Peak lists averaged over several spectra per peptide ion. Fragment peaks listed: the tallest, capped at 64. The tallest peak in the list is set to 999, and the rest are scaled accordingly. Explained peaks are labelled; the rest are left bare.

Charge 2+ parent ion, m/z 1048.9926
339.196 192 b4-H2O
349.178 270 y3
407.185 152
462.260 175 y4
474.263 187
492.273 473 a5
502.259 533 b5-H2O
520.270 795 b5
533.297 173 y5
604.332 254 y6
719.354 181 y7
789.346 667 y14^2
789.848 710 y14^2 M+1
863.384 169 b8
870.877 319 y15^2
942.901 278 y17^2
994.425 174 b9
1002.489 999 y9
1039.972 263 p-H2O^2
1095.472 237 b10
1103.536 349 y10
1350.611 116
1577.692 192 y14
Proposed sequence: VLGSYPMDMTPWDAALSSR
Probability: 99%
Close rivals: none
Mods: none
Chemical formula: C92H141N23O29S2
Theoretical neutral mass: 2095.9707 Da
Matched intensity: 94%
Bonds covered: 11 of 18
Order taken from the database: V1-L2, G3-S4, P6-D8, P11-W12, S17-R19

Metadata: Origin (species): Zea mays. The method of fragmentation was CID.